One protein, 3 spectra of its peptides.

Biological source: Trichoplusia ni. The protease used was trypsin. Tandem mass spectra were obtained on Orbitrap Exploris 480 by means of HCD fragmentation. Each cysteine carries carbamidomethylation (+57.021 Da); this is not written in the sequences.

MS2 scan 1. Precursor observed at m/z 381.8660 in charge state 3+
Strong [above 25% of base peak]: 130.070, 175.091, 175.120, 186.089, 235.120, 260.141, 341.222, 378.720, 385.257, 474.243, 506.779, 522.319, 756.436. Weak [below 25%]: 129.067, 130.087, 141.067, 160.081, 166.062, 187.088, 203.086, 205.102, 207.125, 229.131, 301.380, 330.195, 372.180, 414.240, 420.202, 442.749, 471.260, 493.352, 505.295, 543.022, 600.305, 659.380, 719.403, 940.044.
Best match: MAGGAPHHPLR - secure, 99%
Marked peaks:
175.120 → y_1
385.257 → y_3
522.319 → y_4
659.380 → y_5
330.195 → y_5++
756.436 → y_6
378.720 → y_6++
414.240 → y_7++
442.749 → y_8++
471.260 → y_9++
506.779 → y_10++
203.086 → b_2
505.295 → y_4-NH3
175.091 → a_2
129.067 → int AG
186.089 → int AGG
207.125 → int PH-CO
235.120 → int PH
372.180 → int PHH

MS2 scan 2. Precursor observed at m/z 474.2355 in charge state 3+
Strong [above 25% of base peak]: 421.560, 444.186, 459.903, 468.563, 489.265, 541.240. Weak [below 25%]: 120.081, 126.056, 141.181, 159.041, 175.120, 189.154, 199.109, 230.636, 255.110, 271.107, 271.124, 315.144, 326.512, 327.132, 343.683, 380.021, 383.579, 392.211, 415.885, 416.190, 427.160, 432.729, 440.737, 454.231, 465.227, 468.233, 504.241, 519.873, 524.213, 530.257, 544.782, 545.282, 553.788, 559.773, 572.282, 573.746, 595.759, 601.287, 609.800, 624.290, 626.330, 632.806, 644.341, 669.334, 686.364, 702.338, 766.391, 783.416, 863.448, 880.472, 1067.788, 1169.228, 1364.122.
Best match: [Carbamyl]-DREPPPPERER - probable, 90%
Marked peaks:
175.120 → y_1
230.636 → y_3++
686.364 → y_5
343.683 → y_5++
783.416 → y_6
392.211 → y_6++
880.472 → y_7
440.737 → y_7++
489.265 → y_8++
326.512 → y_8+++
553.788 → y_9++
421.560 → y_10+++
159.041 → b_1
315.144 → b_2
444.186 → b_3
541.240 → b_4
271.124 → b_4++
572.282 → y_4-NH3
669.334 → y_5-NH3
766.391 → y_6-NH3
863.448 → y_7-NH3
544.782 → y_9-H2O++
427.160 → b_3-NH3
524.213 → b_4-NH3
416.190 → a_3
468.233 → precursor-H2O+++
468.563 → precursor-NH3+++
545.282 → y_9-H2O++ isotope

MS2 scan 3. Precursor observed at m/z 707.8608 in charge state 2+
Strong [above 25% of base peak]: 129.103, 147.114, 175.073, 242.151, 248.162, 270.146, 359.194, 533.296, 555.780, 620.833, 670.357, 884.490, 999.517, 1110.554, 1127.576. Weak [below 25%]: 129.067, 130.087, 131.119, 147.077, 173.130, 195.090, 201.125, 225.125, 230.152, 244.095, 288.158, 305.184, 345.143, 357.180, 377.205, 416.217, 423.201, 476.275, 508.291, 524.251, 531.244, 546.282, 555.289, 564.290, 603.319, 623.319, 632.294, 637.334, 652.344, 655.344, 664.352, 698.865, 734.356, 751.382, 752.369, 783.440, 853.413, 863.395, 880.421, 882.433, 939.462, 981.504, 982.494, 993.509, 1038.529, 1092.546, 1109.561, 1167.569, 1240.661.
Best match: SSLQDTLHGVETK - secure, 99%
Marked peaks:
147.114 → y_1
248.162 → y_2
377.205 → y_3
476.275 → y_4
533.296 → y_5
670.357 → y_6
783.440 → y_7
884.490 → y_8
999.517 → y_9
1127.576 → y_10
564.290 → y_10++
1240.661 → y_11
620.833 → y_11++
664.352 → y_12++
175.073 → b_2
288.158 → b_3
416.217 → b_4
531.244 → b_5
632.294 → b_6
882.433 → b_8
939.462 → b_9
1038.529 → b_10
1167.569 → b_11
129.103 → y_1-H2O
130.087 → y_1-NH3
230.152 → y_2-H2O
359.194 → y_3-H2O
652.344 → y_6-H2O
981.504 → y_9-H2O
982.494 → y_9-NH3
1109.561 → y_10-H2O
1110.554 → y_10-NH3
555.289 → y_10-H2O++
555.780 → y_10-NH3++
655.344 → y_12-H2O++
270.146 → b_3-H2O
147.077 → a_2
698.865 → precursor-H2O++
173.130 → int SL-CO
195.090 → int HG
201.125 → int SL
242.151 → int LQ
244.095 → int QD
345.143 → int QDT
357.180 → int LQD
423.201 → int HGVE

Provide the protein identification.
Cleavage and polyadenylation specificity factor subunit 6 (LOC113500207, A0A7E5W943).

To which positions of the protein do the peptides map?
MAGGAPHHPLR (221-231), SSLQDTLHGVETK (581-593), DREPPPPERER (727-737).

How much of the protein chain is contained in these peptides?
35 out of 745 residues (5%).